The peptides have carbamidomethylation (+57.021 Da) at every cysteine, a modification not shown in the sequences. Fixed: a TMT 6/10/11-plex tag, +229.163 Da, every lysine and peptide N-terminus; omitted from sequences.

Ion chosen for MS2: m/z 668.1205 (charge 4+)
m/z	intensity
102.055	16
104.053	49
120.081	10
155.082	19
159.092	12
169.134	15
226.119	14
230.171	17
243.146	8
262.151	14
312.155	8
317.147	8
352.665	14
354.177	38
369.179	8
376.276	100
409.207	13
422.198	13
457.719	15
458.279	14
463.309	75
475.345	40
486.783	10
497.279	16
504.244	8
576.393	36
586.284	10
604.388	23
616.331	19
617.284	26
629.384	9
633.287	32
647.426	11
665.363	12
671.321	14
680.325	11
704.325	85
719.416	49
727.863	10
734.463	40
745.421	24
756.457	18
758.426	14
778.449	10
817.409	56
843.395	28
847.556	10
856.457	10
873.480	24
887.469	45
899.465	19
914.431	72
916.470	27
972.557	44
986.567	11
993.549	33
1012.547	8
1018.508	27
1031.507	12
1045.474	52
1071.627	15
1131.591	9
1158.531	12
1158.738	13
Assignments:
imm(E) 102.055
imm(M) 104.053
internal PGA 226.119
intact tag 230.171
internal PGAQ 354.177
y1 376.276
y2 463.309
y3 576.393
y4 647.426
y5 734.463
y13 2+ 756.457
b5 843.395
b6 914.431
b7 1045.474
y9 1158.738
Hits:
#1 EEEPEAMLPGAQPTLISAISK, near certain
PTMs: only the fixed ones; Calculated monoisotopic mass: 2668.4399 Da; Intensity explained: 38%; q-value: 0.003; Source protein: Fatty acid synthase (Fasn, P12785); Residues: 1852-1872; Species: Rattus norvegicus; Order not shown by the fragments: E1-E5, P9-Q12, P13-I16

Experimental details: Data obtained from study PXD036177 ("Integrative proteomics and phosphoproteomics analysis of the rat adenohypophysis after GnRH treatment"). The sample under study is from Rattus norvegicus. Sample details: material: adenohypophysis; multiplexed conditions: negative control and GnRH (gonadorelin) treated. Peptides were produced with trypsin as the protease. Spectra were recorded on Q Exactive HF using HCD fragmentation.